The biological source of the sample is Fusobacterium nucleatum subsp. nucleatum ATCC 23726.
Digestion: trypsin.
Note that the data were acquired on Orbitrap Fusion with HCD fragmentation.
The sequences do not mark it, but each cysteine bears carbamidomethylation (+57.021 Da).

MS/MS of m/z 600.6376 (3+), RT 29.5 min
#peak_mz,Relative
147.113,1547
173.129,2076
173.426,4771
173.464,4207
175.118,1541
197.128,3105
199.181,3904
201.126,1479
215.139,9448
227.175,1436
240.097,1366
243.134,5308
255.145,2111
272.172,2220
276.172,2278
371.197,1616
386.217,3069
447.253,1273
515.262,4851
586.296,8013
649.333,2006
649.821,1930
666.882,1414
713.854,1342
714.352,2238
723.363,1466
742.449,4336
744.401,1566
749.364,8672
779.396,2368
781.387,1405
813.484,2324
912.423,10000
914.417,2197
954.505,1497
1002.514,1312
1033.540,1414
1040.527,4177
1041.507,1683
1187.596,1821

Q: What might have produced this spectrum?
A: ELLEQFKYYAENPR (confident, 99%)

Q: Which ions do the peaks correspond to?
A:
y1 175.118
internal LL-CO 199.181
a2 215.139
internal LL 227.175
b2 243.134
y2-NH3 255.145
y2 272.172
internal FK 276.172
internal LEQ 371.197
y3 386.217
y4 515.262
y5 586.296
y10-H2O(2+) 649.333
y10-NH3(2+) 649.821
y11-H2O(2+) 713.854
y11-H2O(2+) M+1 714.352
y6 749.364
y12(2+) 779.396
y7 912.423
b8-H2O 1033.540
y8 1040.527
y9 1187.596

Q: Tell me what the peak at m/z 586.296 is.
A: You are looking at y5 at m/z 586.296, which corresponds to the last 5 residues (AENPR), charge 1+.

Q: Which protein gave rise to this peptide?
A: 2-hydroxyglutaryl-CoA dehydratase D-component (hgdB, D5RC19), residues 6 to 19.

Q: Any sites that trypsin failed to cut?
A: Yes, 1; the enzyme did not cut after K7.

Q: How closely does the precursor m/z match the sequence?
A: The expected m/z is 600.6369, making the error +1.1 ppm.